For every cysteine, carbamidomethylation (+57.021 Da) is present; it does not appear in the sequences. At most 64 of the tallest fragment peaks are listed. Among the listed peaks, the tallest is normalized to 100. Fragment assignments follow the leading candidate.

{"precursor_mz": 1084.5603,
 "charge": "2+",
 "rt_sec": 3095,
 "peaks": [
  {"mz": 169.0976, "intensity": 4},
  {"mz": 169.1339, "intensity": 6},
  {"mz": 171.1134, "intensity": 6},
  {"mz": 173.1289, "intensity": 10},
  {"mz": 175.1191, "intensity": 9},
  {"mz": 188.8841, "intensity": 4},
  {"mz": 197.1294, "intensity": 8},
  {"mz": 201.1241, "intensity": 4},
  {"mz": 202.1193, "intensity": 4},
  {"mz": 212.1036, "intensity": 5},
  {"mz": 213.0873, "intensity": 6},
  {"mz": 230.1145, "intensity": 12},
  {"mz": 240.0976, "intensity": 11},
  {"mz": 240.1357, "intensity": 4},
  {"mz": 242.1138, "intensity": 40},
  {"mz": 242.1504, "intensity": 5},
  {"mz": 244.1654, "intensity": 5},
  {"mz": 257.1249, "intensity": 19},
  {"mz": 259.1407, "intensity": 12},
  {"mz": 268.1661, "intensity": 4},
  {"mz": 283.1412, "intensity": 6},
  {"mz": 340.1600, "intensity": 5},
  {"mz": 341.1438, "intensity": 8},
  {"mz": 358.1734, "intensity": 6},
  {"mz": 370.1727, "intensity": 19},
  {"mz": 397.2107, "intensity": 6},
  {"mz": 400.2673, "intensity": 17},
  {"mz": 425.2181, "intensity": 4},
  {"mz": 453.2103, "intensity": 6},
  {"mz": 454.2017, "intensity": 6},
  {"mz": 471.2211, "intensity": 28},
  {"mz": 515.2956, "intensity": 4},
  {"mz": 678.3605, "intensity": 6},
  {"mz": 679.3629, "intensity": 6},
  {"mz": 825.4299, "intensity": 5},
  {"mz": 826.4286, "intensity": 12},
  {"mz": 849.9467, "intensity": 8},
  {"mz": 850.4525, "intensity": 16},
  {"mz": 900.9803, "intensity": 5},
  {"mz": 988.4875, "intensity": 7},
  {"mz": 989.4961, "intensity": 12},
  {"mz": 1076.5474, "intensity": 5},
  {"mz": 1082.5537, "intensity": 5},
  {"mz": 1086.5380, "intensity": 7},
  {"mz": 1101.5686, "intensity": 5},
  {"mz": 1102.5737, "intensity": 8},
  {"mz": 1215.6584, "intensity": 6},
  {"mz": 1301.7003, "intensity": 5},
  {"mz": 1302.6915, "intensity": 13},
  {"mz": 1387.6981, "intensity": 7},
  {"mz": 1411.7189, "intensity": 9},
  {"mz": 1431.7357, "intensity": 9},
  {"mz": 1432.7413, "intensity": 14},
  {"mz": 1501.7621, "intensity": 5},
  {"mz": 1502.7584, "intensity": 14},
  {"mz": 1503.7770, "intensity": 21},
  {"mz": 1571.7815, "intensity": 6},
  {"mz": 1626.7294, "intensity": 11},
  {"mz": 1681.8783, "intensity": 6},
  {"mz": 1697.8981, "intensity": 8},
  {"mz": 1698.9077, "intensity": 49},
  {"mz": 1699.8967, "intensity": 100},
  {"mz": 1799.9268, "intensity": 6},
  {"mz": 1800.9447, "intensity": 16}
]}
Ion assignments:
244.1654	y2+ +PK
400.2673	y3+ +R
515.2956	y4+ +D
678.3605	y5+ +Y
825.4299	y6+ +F
988.4875	y7+ +Y
1101.5686	y8+ +L
1301.7003	y10+ +SL
1501.7621	y12+ +AE
1697.8981	y14+ +PV
242.1138	b2+ +[Acetyl]-AQ
370.1727	b3+ +Q
471.2211	b4+ +T
453.2103	b4-H2O+
454.2017	b4-NH3+
268.1661	int. PVA
340.1600	int. QQT-H2O
358.1734	int. QQT
397.2107	int. PVAE
Peptide candidates:
* [Acetyl]-AQQTPVAESLLYFYDRPK: 0.99
Molecular formula: C100H150N24O30; Calculated mass: 2167.0950 Da; Precursor error: +5.1 ppm; Intensity explained: 26%; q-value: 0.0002; Source protein: Pro-phenoloxidase 2 (PPO2, C0LV92); Protein positions: 2-19; Neutral mass: 2167.106 Da; Stretches of unproven order: A1-Q2, P5-V6, A7-E8, S9-L10, P17-K18

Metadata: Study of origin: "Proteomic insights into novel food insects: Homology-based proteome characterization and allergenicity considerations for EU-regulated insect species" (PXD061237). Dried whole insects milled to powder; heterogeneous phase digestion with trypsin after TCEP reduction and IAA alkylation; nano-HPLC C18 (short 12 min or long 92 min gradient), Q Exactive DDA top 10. The sample: material: dried whole insect powder. For digestion, trypsin was used. The spectra were recorded on Q Exactive HF.